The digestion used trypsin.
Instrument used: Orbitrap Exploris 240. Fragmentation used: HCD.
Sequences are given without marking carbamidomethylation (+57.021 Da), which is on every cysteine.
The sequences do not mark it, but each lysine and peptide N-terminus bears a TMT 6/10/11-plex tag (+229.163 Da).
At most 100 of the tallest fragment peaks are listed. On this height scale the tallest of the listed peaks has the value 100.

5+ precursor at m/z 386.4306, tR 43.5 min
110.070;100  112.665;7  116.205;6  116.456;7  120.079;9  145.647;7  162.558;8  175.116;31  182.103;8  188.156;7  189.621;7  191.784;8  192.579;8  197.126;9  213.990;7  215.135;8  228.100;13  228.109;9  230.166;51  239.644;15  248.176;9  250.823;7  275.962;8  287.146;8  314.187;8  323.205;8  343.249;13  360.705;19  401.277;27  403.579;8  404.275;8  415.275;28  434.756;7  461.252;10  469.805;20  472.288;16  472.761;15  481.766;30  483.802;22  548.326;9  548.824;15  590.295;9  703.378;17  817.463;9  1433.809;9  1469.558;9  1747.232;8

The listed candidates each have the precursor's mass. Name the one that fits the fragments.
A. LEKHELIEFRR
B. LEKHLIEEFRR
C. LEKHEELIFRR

LEKHELIEFRR, choice A. Matching the b and y ions to the spectrum gives 10 for A, 7 for B and 8 for C.

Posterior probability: 0.99
Explained peaks:
y1 175.116
y3^2 239.644
y5^2 360.705
y7^2 481.766
b1 343.249
b2 472.288
b3^2 415.275
b4^2 483.802
b5^2 548.326
b6^3 403.579
y2-NH3 314.187
y3-NH3 461.252
y4-NH3 590.295
y5-NH3 703.378
y7-H2O^2 472.761
b8-NH3 1433.809
H immonium 110.070
F immonium 120.079
whole tag 230.166